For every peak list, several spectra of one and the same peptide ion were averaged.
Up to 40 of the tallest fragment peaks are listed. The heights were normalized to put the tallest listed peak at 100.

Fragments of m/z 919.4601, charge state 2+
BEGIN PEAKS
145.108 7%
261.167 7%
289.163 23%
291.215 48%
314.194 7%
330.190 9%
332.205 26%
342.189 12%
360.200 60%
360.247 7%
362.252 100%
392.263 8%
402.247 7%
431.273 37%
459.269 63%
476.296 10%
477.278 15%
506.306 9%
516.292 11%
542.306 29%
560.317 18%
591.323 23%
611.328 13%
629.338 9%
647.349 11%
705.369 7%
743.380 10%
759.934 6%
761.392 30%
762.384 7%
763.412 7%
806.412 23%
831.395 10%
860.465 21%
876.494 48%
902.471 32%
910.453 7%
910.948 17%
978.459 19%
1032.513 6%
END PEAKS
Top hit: (itraq4)-GSAVTSNVGDTNNDAK(itraq4) (0.99)
Mods: an iTRAQ 4-plex tag on the N-terminus and an iTRAQ 4-plex tag on K16
Theoretical neutral mass: 1836.9057 Da
Share of listed intensity explained: 78%
Order taken from the database: G1-S2, G9-D10
Labelled peaks:
BEGIN PEAKS
145.108 7% intact tag
261.167 7% a2
289.163 23% b2
291.215 48% y1
314.194 7% unknown
330.190 9% unknown
332.205 26% a3
342.189 12% b3-H2O
360.200 60% b3
360.247 7% unknown
362.252 100% y2
392.263 8% unknown
402.247 7% unknown
431.273 37% a4
459.269 63% b4
476.296 10% unknown
477.278 15% y3
506.306 9% unknown
516.292 11% unknown
542.306 29% b5-H2O
560.317 18% b5
591.323 23% y4
611.328 13% unknown
629.338 9% b6-H2O
647.349 11% b6
705.369 7% y5
743.380 10% b7-H2O
759.934 6% unknown
761.392 30% b7
762.384 7% b7 isotope
763.412 7% unknown
806.412 23% y6
831.395 10% unknown
860.465 21% b8
876.494 48% unknown
902.471 32% unknown
910.453 7% precursor-H2O(2+)
910.948 17% precursor-NH3(2+)
978.459 19% y8
1032.513 6% b10
END PEAKS

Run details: Material from Plasmodium falciparum was analysed. Fragmentation by HCD.